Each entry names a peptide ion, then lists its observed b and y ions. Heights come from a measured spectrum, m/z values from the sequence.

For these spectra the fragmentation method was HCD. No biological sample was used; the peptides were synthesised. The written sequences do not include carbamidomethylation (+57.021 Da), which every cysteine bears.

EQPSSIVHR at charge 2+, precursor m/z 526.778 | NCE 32
175.119 / 10 "y1", 258.108 / 23 "b2", 262.669 / 1 "y4^2", 306.185 / 1 "y5^2", 312.178 / 9 "y2"
349.701 / 2 "y6^2", 355.161 / 1 "b3", 398.227 / 89 "y7^2", 411.246 / 14 "y3", 442.193 / 1 "b4"
462.257 / 1 "y8^2", 524.330 / 6 "y4", 611.362 / 14 "y5", 642.309 / 1 "b6", 698.394 / 16 "y6"
741.378 / 1 "b7", 795.447 / 100 "y7", 878.437 / 1 "b8"

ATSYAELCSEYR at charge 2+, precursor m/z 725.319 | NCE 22
173.092 / 20 "b2", 175.119 / 8 "y1", 260.124 / 5 "b3", 338.182 / 17 "y2", 423.187 / 13 "b4"
467.225 / 10 "y3", 494.225 / 19 "b5", 514.229 / 8 "y8^2", 554.257 / 31 "y4", 595.761 / 21 "y9^2"
623.267 / 16 "b6", 639.277 / 44 "y10^2", 689.801 / 10 "y11^2", 714.288 / 81 "y5", 736.351 / 18 "b7"
827.372 / 72 "y6", 896.382 / 8 "b8", 956.414 / 100 "y7", 983.414 / 2 "b9", 1027.451 / 100 "y8"
1112.456 / 3 "b10", 1190.515 / 26 "y9", 1275.520 / 3 "b11", 1277.547 / 35 "y10"

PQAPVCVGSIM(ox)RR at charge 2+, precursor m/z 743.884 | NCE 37
175.119 / 46 "y1", 226.119 / 100 "b2", 297.156 / 61 "b3", 331.220 / 7 "y2", 394.208 / 3 "b4"
493.277 / 3 "b5", 595.810 / 11 "y10^2", 631.329 / 8 "y11^2", 695.358 / 10 "y12^2", 994.492 / 2 "y8"
1190.613 / 6 "y10", 1261.650 / 2 "y11"

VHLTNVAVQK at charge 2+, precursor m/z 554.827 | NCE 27
147.113 / 13 "y1", 237.135 / 90 "b2", 275.171 / 12 "y2", 332.692 / 2 "b6^2", 350.219 / 33 "b3"
374.240 / 7 "y3", 445.277 / 7 "y4", 451.266 / 4 "b4", 505.293 / 92 "y9^2", 565.309 / 4 "b5"
658.388 / 6 "y6", 664.378 / 5 "b6", 735.415 / 14 "b7", 759.436 / 43 "y7", 834.483 / 11 "b8"
872.520 / 100 "y8", 962.542 / 5 "b9"

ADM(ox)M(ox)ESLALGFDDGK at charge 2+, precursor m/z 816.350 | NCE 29
147.113 / 5 "y1", 187.071 / 2 "b2", 204.134 / 21 "y2", 319.161 / 20 "y3", 334.107 / 28 "b3"
434.188 / 30 "y4", 481.142 / 10 "b4", 581.257 / 18 "y5", 610.185 / 11 "b5", 638.278 / 100 "y6"
697.217 / 7 "b6", 723.318 / 15 "y13^2", 751.362 / 67 "y7", 810.301 / 10 "b7", 822.399 / 70 "y8"
881.338 / 12 "b8", 935.483 / 30 "y9", 994.422 / 5 "b9", 1022.515 / 59 "y10", 1151.558 / 31 "y11"
1298.593 / 16 "y12"

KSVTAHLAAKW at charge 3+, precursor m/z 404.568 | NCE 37
159.094 / 100 "immonium W", 205.097 / 32 "y1", 312.677 / 13 "b6^2", 333.192 / 29 "y2", 363.208 / 13 "y6^2"
369.219 / 4 "b7^2", 398.727 / 3 "y7^2", 404.229 / 11 "y3", 404.737 / 3 "b8^2", 449.251 / 6 "y8^2"
475.266 / 16 "y4", 487.287 / 14 "b5", 588.350 / 12 "y5", 624.346 / 20 "b6", 725.409 / 5 "y6"
796.446 / 4 "y7", 897.494 / 11 "y8"